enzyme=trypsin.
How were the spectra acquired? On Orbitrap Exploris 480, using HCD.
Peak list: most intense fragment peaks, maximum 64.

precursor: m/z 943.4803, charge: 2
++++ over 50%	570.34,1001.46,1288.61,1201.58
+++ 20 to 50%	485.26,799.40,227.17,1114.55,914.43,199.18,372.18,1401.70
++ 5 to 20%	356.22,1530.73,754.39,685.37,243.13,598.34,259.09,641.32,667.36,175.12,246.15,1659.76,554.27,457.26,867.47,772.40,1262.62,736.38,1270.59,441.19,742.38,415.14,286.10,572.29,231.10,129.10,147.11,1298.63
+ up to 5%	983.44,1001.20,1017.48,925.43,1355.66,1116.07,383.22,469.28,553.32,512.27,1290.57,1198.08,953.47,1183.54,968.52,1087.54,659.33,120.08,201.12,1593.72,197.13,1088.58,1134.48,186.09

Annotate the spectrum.
175.12 (y1 +R) | 246.15 (y2 +A) | 570.34 (y5 +PNL) | 742.38 (y7 +GD) | 799.40 (y8 +G) | 914.43 (y9 +D) | 1001.46 (y10 +S) | 1114.55 (y11 +L) | 1288.61 (y13 +SS) | 1401.70 (y14 +L) | 1530.73 (y15 +E) | 1659.76 (y16 +E) | 227.17 (b2 +IL) | 356.22 (b3 +E) | 485.26 (b4 +E) | 598.34 (b5 +L) | 685.37 (b6 +S) | 772.40 (b7 +S) | 1087.54 (b10 +LSD) | 1201.58 (b12 +GG) | 553.32 (y5-NH3) | 983.44 (y10-H2O) | 1270.59 (y13-H2O) | 667.36 (b6-H2O) | 754.39 (b7-H2O) | 867.47 (b8-H2O) | 199.18 (a2) | 457.26 (a4) | 201.12 (int LS) | 231.10 (int EE-CO) | 243.13 (int LE) | 259.09 (int EE) | 372.18 (int LEE)

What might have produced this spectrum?
ILEELSSLSDGGDPNLAR
Confidence: 99%